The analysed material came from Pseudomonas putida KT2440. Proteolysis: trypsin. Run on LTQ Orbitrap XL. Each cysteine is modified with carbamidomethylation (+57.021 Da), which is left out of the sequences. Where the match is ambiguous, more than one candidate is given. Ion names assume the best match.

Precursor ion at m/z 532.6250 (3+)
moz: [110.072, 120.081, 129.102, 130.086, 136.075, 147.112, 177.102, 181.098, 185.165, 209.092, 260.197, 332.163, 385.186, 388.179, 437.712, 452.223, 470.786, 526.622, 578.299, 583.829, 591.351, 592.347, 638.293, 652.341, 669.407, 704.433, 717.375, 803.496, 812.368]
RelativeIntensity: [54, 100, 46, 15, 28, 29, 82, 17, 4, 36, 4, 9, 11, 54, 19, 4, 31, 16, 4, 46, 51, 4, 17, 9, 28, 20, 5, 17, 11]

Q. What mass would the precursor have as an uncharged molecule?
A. Result 1594.853 Da; calc: (m/z − 1.00728) × 3.

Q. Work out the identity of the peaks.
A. {"y1 +K": 147.112, "y2 +L": 260.197, "y5 +PAY": 591.351, "y6 +L": 704.433, "y7 +V": 803.496, "y8²⁺ +H": 470.786, "y10²⁺ +PE": 583.829, "y1-H2O": 129.102, "y1-NH3": 130.086, "b2-NH3": 209.092, "b6-H2O": 638.293, "b7-H2O²⁺": 388.179, "b8-H2O²⁺": 437.712, "b11-H2O²⁺": 578.299, "precursor-H2O³⁺": 526.622, "internal-PAY": 332.163, "H immonium": 110.072, "F immonium": 120.081, "Y immonium": 136.075}

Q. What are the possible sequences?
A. {"QPGFPEHVLPAYLK": 0.99}
Probably mixed in: RALISQICSLYGGR/3 at m/z 531.95, with y4 452.223, y6 652.341, b6 669.407, y7 812.368